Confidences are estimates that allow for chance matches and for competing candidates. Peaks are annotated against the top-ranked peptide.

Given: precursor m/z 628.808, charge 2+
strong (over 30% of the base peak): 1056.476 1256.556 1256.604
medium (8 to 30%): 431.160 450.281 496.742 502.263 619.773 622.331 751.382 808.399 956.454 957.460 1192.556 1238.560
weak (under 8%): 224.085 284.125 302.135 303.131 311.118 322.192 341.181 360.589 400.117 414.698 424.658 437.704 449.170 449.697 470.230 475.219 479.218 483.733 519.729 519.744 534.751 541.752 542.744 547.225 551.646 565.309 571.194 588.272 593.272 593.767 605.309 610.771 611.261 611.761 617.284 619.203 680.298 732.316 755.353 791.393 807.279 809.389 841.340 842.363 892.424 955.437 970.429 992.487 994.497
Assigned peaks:
m/z 470.230: y8-H2O²⁺
m/z 502.263: y4
m/z 534.751: y9-H2O²⁺
m/z 541.752: b10²⁺
m/z 617.284: y5
m/z 732.316: y6
m/z 755.353: b7
m/z 957.460: y8
m/z 1256.604: parent
What it could be:
1. VAEPKDDPTER 0.90
Mods: none; Theoretical neutral mass: 1255.6044 Da; Matched intensity: 27%; Bond coverage: 5 of 10; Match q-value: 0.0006; Protein match: Phosphohydrolase, MutT/nudix family protein (CCNA_03765, A0A0H3CE93); Precursor neutral mass: 1255.601 Da; Stretches of unproven order: V1-E3, P4-K5, P8-E10
Probable second peptide in the scan: AETM[Oxidation]GEGDFRK/2 at m/z 628.78, with b3 302.135, b4 449.170, y3 450.281, y4 565.309, y5 622.331, b8 807.279, y9 1056.476

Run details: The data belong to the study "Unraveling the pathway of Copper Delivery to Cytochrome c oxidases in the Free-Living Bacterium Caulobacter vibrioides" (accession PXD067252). Biological source: Caulobacter vibrioides NA1000. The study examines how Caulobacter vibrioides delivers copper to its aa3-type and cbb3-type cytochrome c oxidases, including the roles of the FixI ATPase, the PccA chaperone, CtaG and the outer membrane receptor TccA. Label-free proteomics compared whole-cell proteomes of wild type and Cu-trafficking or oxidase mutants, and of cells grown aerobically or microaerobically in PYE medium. Proteolysis: trypsin. Acquisition was done on timsTOF Pro.